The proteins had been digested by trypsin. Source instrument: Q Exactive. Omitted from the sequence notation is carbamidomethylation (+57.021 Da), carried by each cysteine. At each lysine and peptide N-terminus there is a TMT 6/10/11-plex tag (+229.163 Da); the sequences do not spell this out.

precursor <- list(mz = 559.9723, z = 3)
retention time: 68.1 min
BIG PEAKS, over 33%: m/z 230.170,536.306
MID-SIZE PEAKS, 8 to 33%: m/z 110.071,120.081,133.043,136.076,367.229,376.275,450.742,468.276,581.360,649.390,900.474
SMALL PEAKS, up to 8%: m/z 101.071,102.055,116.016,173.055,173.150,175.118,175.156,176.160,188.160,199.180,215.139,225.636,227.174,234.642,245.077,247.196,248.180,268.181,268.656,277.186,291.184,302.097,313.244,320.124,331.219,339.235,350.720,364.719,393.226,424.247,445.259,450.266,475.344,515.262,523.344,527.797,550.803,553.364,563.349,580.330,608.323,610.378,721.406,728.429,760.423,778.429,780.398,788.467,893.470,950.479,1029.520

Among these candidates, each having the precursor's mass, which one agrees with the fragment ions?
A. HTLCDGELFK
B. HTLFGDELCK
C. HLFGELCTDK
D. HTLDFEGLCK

Choose B, HTLFGDELCK. Looking at matched b and y ions, we get 7 for A, 18 for B, 2 for C and 11 for D.

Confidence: 0.99
Fragment annotation: y1 376.275, y2 536.306, y2^2 268.656, y3 649.390, y4 778.429, y6 950.479, b1 367.229, b2 468.276, b2^2 234.642, b3 581.360, b3^2 291.184, b4 728.429, b4^2 364.719, b5^2 393.226, b6 900.474, b6^2 450.742, b7 1029.520, b7^2 515.262, y4-18 760.423, b2-18 450.266, b2-18^2 225.636, b3-18 563.349, a1 339.235, a3 553.364, internal GD 173.055, internal TL 215.139, internal DE 245.077, internal GDE 302.097, internal FGD 320.124, immonium E 102.055, immonium H 110.071, immonium F 120.081, immonium C(cam) 133.043, tag ion 230.170